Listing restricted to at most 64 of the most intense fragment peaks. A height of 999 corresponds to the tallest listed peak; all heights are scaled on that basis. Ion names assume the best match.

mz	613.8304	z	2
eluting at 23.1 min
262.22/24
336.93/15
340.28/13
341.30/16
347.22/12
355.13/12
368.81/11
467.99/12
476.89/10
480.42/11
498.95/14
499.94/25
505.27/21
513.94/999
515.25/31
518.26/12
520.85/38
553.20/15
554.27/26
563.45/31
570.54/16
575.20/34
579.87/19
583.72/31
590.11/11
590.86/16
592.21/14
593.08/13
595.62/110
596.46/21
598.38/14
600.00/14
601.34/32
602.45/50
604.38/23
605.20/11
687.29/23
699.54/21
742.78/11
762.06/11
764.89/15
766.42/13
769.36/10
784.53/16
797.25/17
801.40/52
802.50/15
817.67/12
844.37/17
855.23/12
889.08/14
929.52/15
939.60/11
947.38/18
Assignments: 262.22 [y2], 687.29 [y6], 801.40 [y7], 513.94 [y10²⁺], 802.50 [y7 13C]
Top hit: EAPGANAQLLSR [very high]
Modified residues: none; Molecular formula: C51H87N17O18; Monoisotopic mass: 1225.6415 Da; Intensity explained: 53%; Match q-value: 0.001; Measured neutral mass: 1225.646 Da

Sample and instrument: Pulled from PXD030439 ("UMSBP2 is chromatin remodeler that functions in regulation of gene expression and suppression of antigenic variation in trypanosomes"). Sample origin: Trypanosoma brucei. Conditions of this sample: material: cell lysate; treatment: affinity pull-down with TbUMSBP2 bait; extract: high-salt eluate, SDS-PAGE gel band, tryptic digest. Cleavage enzyme: trypsin. MS/MS on LTQ Orbitrap, fragmentation by CID. Fragment m/z values are accurate only to about 0.5.